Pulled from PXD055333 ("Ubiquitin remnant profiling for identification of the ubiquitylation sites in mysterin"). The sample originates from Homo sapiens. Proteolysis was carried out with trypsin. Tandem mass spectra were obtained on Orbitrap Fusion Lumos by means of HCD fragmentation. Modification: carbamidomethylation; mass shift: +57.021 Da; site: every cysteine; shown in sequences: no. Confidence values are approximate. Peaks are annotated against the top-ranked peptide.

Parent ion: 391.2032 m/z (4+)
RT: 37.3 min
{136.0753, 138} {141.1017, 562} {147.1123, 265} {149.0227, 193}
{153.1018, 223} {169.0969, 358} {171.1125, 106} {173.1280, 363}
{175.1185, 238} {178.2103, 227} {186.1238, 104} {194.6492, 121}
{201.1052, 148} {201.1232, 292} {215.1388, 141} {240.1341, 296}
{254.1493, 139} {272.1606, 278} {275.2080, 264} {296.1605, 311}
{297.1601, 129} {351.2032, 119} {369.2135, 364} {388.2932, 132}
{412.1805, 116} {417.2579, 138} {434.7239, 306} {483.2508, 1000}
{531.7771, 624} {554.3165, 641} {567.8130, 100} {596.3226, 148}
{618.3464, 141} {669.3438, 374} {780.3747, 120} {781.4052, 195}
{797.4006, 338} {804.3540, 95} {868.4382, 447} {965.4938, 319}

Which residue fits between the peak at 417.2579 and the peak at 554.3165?
A residue mass of 137.0589, that of histidine (H), matches the observed gap of 137.0586.

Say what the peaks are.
{"141.1017": "internal AP-CO", "169.0969": "internal AP", "171.1125": "internal VA", "173.1280": "a2", "175.1185": "y1", "201.1232": "b2", "254.1493": "b3-H2O", "272.1606": "b3", "351.2032": "b4-H2O", "369.2135": "b4", "412.1805": "internal PAQD", "417.2579": "y2", "434.7239": "y6++", "483.2508": "y7++", "531.7771": "y8++", "554.3165": "y3", "669.3438": "y4", "780.3747": "y5-NH3", "781.4052": "prec++", "797.4006": "y5", "868.4382": "y6", "965.4938": "y7"}

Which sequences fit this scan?
TVAPMPPAQDHK[+114.0429]R
How sure: almost certain, 99%
Runners-up: none close

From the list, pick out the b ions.
b2, b3 and b4.

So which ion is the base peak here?
At m/z 483.2508: y7++, corresponding to the last 7 residues (PAQDHKR), charge 2+.

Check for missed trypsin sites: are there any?
Count: 0.